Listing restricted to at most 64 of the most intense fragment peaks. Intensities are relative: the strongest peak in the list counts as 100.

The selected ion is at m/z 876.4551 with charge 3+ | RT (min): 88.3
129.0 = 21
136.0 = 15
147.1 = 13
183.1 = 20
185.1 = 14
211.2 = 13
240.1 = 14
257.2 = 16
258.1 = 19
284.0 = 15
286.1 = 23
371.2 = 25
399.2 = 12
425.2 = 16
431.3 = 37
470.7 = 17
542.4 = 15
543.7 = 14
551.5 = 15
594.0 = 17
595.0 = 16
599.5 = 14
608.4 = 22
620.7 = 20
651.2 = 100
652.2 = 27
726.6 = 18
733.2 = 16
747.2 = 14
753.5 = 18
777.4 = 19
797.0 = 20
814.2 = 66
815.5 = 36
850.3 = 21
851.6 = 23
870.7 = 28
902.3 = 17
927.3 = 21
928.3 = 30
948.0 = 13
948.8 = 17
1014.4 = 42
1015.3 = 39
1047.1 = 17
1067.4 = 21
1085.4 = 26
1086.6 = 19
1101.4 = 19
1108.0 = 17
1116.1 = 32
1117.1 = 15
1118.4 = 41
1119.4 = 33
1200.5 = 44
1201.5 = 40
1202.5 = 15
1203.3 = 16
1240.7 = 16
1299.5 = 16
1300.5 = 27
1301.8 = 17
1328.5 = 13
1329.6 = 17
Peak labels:
| m/z | ion |
|---|---|
| 147.1 | y1 +K |
| 431.3 | y4 +GVQ |
| 651.2 | y6 +GY |
| 814.2 | y7 +Y |
| 927.3 | y8 +L |
| 1014.4 | y9 +S |
| 1085.4 | y10 +A |
| 1200.5 | y11 +D |
| 1299.5 | y12 +V |
| 286.1 | b3 +IDG |
| 399.2 | b4 +I |
| 1118.4 | b11 |
| 608.4 | b12 2+ +P |
| 1328.5 | b13 +L |
| 129.0 | y1-H2O |
| 1101.4 | b11-NH3 |
| 136.0 | imm Y |
| 652.2 | y6 iso1 |
| 1086.6 | y10 iso1 |
| 1119.4 | b11 iso1 |
| 1201.5 | y11 iso1 |
Leading candidate: IDGIPHLNNSGPLVDASLYGYGVQK
How sure: confident, 99%
Runners-up: none found
Explained intensity: 44%
Cleavages seen: 13 of 24
Measured neutral mass: 2626.343 Da

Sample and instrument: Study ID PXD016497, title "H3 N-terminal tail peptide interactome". Sample species: Xenopus laevis. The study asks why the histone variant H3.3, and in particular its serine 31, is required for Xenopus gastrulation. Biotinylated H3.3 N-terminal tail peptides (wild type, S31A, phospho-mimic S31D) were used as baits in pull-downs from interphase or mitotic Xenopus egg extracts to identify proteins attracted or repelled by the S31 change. Proteins were proteolysed with trypsin. Acquired on Orbitrap Fusion with HCD. MS2 resolution: low (0.5 m/z tolerance).